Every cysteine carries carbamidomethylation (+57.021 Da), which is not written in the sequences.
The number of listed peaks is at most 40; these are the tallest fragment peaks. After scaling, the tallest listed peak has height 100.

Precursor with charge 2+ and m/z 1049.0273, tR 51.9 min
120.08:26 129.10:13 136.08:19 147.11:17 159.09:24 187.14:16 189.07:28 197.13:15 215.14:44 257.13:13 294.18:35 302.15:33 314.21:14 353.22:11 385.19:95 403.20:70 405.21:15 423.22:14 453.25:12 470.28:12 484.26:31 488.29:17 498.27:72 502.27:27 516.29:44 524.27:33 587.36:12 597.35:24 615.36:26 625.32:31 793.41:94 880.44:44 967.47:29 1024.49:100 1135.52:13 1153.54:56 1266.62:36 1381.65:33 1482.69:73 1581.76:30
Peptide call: GMITLVTDLEGSSPATTEFK 99%
Modified residues: none
Precursor error: +2.5 ppm
Bond coverage: 17 of 19
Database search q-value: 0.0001
Observed mass: 2096.040 Da
Residues the ladder does not order: G1-M2, P14-A15
Labelled peaks: 120.08 is Imm-F, 129.10 is y1-H2O, 147.11 is y1, 187.14 is internal IT-CO, 189.07 is b2, 197.13 is internal IT-H2O, 215.14 is internal IT, 294.18 is y2, 302.15 is b3, 314.21 is internal TLV, 385.19 is b4-H2O, 403.20 is b4, 405.21 is y3-H2O, 423.22 is y3, 488.29 is a5, 498.27 is b5-H2O, 516.29 is b5, 524.27 is y4, 597.35 is b6-H2O, 615.36 is b6, 625.32 is y5, 793.41 is y7, 880.44 is y8, 967.47 is y9, 1024.49 is y10, 1135.52 is y11-H2O, 1153.54 is y11, 1266.62 is y12, 1381.65 is y13, 1482.69 is y14, 1581.76 is y15

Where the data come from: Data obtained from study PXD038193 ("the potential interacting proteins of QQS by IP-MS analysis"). Sampled organism(s): Arabidopsis thaliana. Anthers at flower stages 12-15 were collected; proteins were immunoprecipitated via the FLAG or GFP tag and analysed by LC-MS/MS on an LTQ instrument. The sample: material: anthers; time: flower stage 12-15; genotype: wild type; extract: anti-FLAG immunoprecipitation. The enzyme used for digestion was trypsin. Instrument: LTQ (fragmentation by HCD).